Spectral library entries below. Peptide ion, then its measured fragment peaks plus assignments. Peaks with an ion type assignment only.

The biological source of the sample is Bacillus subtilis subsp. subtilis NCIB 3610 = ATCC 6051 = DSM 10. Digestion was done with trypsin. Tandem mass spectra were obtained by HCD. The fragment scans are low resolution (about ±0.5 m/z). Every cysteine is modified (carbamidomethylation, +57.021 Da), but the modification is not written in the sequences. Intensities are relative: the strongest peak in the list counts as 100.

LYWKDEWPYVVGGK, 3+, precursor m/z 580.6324
360.25(100) (y4 or y7^2)
719.27(71) (y7)
249.10(52) (a2)
261.11(49) (y3)
459.20(34) (y5)
622.28(32) (y6)
720.32(18) (y7 iso1)
732.53(16) (y12^2)
639.65(15) (y11^2)
277.19(13) (b2)
835.29(13) (b6)
243.14(12) (y3-H2O)
1149.50(11) (y10)
814.34(9) (y13^2)
689.25(8) (b5-NH3)
204.11(8) (y2)
1021.41(8) (b7)
623.26(8) (y6 iso1)
Est. probability: 99%

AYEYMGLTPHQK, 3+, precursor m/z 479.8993
207.13(100) (a2)
509.24(58) (y4)
780.35(48) (y7)
235.11(40) (b2)
412.15(26) (y3)
911.49(23) (y8)
610.20(20) (y5)
275.17(19) (y2)
781.49(16) (y7 iso1)
510.21(13) (y4 iso1)
258.13(12) (y2-NH3)
912.60(9) (y8 iso1)
257.15(8) (y2-H2O)
390.84(7) (y7^2)
537.96(7) (y9^2)
723.32(7) (y6)
602.49(6) (y10^2)
491.21(5) (y4-H2O)
413.17(5) (y3 iso1)
Est. probability: 99%

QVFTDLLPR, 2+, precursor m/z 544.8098
535.92(100) (p-H2O^2)
861.39(89) (y7)
714.38(50) (y6)
498.25(48) (y4)
613.35(40) (y5)
272.14(39) (y2)
862.43(30) (y7 iso1)
358.12(26) (b3-NH3)
385.25(21) (y3)
210.16(20) (b2-H2O)
228.09(17) (b2)
499.44(14) (y4 iso1)
255.13(12) (y2-NH3)
715.34(11) (y6 iso1)
574.20(11) (b5-NH3)
614.35(9) (y5 iso1)
359.18(9) (b3-NH3 iso1)
573.21(8) (b5-H2O)
357.17(8) (b3-H2O)
Est. probability: 99%

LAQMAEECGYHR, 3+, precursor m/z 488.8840
692.19(100) (y5)
532.19(97) (y4)
511.41(97) (y8^2)
821.22(95) (y6)
1021.33(93) (y8)
950.32(77) (y7)
312.15(74) (y2)
576.85(73) (y9^2)
466.87(64) (b8^2 or y7-H2O^2)
1022.45(51) (y8 iso1)
402.25(40) (y6-H2O^2)
693.21(40) (y5 iso1)
676.42(40) (y11^2)
476.03(39) (y7^2)
1152.43(39) (y9)
346.89(38) (y5^2)
951.43(36) (y7 iso1)
1153.52(32) (y9 iso1)
475.21(31) (y3)
822.29(30) (y6 iso1)
640.86(20) (y10^2)
533.24(19) (y4 iso1)
Est. probability: 99%